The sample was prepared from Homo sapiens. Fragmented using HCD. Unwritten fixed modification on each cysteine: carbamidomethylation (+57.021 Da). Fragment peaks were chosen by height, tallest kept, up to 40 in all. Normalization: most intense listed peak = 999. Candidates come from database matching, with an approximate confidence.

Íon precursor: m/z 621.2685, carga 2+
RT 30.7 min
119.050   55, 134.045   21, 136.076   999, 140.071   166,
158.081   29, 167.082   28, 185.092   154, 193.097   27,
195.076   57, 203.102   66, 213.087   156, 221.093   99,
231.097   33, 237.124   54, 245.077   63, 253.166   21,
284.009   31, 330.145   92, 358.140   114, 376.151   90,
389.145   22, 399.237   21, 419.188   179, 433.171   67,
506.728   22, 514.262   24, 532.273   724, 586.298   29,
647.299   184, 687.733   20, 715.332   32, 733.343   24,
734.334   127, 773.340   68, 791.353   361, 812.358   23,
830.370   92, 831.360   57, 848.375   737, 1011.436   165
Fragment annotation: 134.05 (y1); 419.19 (y3); 532.27 (y4); 647.30 (y5); 734.33 (y6); 791.35 (y7); 848.38 (y8); 1011.44 (y9); 231.10 (b2); 245.08 (y2-H2O); 514.26 (y4-H2O); 773.34 (y7-H2O); 830.37 (y8-H2O); 213.09 (b2-H2O); 376.15 (b3-H2O); 433.17 (b4-H2O); 203.10 (a2); 193.10 (internal-YG-CO); 221.09 (internal-YG); 399.24 (internal-LRE); 136.08 (immonium Y)
Peptide call: ETYGGSDLRED [secure, 99%]
Modifications: none
Chemical formula: C50H76N14O23
Calculated monoisotopic mass: 1240.5208 Da
Cleavages seen: 8 of 10
Protein: V-set and immunoglobulin domain-containing protein 2 (VSIG2, Q96IQ7)
Measured neutral mass: 1240.522 Da
Stretches of unproven order: E1-T2, R9-E10